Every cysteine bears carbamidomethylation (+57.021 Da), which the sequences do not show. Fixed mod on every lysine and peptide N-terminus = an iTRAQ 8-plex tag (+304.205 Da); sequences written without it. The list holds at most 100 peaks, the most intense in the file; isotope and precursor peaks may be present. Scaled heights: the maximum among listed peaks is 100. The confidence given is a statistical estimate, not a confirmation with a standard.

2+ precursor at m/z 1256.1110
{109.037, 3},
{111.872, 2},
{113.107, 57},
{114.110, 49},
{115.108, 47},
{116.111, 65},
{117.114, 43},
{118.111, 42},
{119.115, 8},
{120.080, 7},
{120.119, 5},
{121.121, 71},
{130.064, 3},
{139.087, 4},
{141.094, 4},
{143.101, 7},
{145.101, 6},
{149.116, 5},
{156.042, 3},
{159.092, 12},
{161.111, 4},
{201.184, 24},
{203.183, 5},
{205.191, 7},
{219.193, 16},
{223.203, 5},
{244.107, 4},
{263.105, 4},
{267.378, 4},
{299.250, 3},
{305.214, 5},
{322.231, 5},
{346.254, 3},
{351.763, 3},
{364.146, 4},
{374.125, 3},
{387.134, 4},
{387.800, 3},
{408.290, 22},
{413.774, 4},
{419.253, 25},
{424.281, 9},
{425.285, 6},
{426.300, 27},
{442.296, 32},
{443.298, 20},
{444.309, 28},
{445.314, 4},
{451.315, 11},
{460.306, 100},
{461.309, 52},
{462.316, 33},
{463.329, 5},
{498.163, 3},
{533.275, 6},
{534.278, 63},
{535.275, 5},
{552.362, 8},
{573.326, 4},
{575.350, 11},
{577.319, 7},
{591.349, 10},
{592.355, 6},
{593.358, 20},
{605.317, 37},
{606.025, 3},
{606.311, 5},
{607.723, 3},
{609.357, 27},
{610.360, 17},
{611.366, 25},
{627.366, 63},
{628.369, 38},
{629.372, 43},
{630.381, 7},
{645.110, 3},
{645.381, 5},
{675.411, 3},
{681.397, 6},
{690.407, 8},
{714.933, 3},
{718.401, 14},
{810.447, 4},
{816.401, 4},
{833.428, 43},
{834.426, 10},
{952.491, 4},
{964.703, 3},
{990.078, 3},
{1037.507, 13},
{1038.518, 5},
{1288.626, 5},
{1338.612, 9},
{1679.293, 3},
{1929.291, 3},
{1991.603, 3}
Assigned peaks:
- 113.107: reporter
- 114.110: reporter
- 115.108: reporter
- 116.111: reporter
- 117.114: reporter
- 118.111: reporter
- 119.115: reporter
- 120.119: reporter
- 121.121: reporter
- 159.092: imm. W
- 364.146: int DTF
- 419.253: b1
- 451.315: y1
- 534.278: b2
- 552.362: y2
- 577.319: a3
- 605.317: b3
- 681.397: y3
- 690.407: a4
- 718.401: b4
- 810.447: y4
- 816.401: b5-NH3
- 833.428: b5
- 834.426: b5 iso1
- 1037.507: b7
- 1038.518: b7 iso1
- 1288.626: y8
- 1338.612: b9
Proposed sequence: NDAIDFGWDTFDEETK
Conf.: confident
Molecular formula: C98[13C]14H163N25[15N]2O38
Monoisotopic mass: 2510.2063 Da
Mass error: +0.5 ppm
Explained intensity: 45%
Bonds covered: 12 of 15
Protein: Uncharacterized protein (PTTT1_LOCUS15334, A0A8J9T9Z0)
Position in protein: 106-121
Order not fixed by the main ion series: F6-G7, T10-D12

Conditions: Source organism: Phaeodactylum tricornutum. Trypsin digestion, iTRAQ 8-plex labelling, fractionation, IMAC phosphopeptide enrichment for phospho runs, LC-MS/MS on LTQ Orbitrap Velos or Velos Pro. Enzyme: trypsin. MS/MS acquired on LTQ Orbitrap Velos.